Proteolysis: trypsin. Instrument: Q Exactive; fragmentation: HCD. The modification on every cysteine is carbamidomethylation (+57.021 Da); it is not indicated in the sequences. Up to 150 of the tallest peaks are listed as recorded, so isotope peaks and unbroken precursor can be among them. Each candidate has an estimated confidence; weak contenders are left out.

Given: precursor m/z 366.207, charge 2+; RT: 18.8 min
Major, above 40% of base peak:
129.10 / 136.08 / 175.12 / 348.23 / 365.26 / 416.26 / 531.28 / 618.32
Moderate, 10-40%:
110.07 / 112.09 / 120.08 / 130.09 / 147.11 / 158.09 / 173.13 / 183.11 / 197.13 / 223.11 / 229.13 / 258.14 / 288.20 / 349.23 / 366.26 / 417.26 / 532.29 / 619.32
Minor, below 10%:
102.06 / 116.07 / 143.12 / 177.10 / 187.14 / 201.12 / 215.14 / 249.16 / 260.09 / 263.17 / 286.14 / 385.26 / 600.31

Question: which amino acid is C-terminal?
Arginine, symbol R.

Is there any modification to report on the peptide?
No, there is none to report.

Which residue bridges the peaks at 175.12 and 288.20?
Measured gap 113.08 versus residue mass 113.08: a match to leucine or isoleucine (L/I).

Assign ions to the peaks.
y1 = 175.12 | y2 = 288.20 | y5 = 531.28 | y6 = 618.32 | b2 = 201.12 | b3 = 258.14 | y1-NH3 = 158.09 | y6-H2O = 600.31 | b2-H2O = 183.11 | a2 = 173.13 | E immonium = 102.06 | R-NH3 immonium = 112.09 | y5 isotope = 532.29 | y6 isotope = 619.32

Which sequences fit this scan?
LSGEGLR
Chance of being right: 90%